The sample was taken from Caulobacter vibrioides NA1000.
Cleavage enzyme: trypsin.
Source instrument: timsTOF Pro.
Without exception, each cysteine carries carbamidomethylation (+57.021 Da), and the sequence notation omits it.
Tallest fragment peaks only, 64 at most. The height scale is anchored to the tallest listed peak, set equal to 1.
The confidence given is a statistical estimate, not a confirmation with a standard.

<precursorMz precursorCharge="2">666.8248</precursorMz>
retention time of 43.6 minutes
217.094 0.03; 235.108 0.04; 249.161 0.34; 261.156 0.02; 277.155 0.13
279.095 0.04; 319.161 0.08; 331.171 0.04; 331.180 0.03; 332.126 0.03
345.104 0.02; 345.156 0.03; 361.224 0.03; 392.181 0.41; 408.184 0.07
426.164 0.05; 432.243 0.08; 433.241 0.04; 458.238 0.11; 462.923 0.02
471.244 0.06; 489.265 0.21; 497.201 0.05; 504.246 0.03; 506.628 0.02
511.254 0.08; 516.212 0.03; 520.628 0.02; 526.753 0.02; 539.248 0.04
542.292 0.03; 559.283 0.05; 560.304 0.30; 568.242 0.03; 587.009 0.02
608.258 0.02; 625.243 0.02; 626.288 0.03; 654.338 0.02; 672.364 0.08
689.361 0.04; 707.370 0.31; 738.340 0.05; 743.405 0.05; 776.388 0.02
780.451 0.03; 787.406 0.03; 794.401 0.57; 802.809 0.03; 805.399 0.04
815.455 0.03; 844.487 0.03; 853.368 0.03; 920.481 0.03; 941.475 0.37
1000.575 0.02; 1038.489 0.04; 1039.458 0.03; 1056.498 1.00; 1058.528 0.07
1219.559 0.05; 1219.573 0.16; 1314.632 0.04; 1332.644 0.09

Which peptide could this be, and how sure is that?
LYDFSFAGLDGK, 0.99

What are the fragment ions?
internal FS (235.11); a2 (249.16); b2 (277.16); internal YD (279.10); y3 (319.16); b3 (392.18); internal YDF (426.16); y4 (432.24); y9^2+ (471.24); y5 (489.27); internal DFSF (497.20); a4 (511.25); b4 (539.25); y6-H2O (542.29); y6 (560.30); b5 (626.29); y7-H2O (689.36); y7 (707.37); y8-H2O (776.39); y8 (794.40); y9 (941.48); y10-H2O (1038.49); y10-NH3 (1039.46); y10 (1056.50); y11 (1219.56); p (1332.64)